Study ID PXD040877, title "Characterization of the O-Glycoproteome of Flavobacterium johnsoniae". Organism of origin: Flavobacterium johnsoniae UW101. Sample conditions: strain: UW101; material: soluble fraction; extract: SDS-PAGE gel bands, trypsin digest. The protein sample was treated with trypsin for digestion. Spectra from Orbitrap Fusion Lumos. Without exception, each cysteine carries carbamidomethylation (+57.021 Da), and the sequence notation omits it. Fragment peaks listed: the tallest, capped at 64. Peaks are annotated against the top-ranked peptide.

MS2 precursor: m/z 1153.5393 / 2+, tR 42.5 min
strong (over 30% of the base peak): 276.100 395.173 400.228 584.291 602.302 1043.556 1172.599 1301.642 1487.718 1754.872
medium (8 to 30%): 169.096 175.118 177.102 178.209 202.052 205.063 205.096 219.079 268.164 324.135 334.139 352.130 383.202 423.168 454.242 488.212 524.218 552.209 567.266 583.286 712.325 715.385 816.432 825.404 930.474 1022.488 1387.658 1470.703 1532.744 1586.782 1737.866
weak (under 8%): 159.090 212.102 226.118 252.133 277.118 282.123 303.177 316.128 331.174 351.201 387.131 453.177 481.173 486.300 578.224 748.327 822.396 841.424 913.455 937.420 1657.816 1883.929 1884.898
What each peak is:
175.118 y1 +R
303.177 y2 +Q
400.228 y3 +P
602.302 y4 +W(+15.99)
715.385 y5 +I
816.432 y6 +T
930.474 y7 +N
1043.556 y8 +L
1172.599 y9 +E
1301.642 y10 +E
1487.718 y11 +W
1586.782 y12 +V
1657.816 y13 +A
1754.872 y14 +P
1883.929 y15 +E
219.079 b2 +AM(+15.99)
276.100 b3 +G
423.168 b4 +F
552.209 b5 +E
383.202 y3-NH3
584.291 y4-H2O
913.455 y7-NH3
1470.703 y11-NH3
1737.866 y14-NH3
212.102 b3-CH4SO
488.212 b5-CH4SO
395.173 a4
524.218 a5
169.096 PA internal
177.102 GF-CO internal
205.063 M(+15.99)G internal
205.096 GF internal
226.118 PQ internal
268.164 PAV internal
277.118 FE internal
316.128 WE internal
334.139 GFE internal
352.130 M(+15.99)GF internal
454.242 PAVW internal
481.173 M(+15.99)GFE internal
583.286 PAVWE internal
712.325 PAVWEE internal
159.090 W immonium
ID: AM(+15.99)GFEPAVWEELNTIW(+15.99)PQR
Posterior probability: 90%
Mods: oxidation on M2 and oxidation on W16
Share of listed intensity explained: 84%
Residues the ladder does not order: A1-M2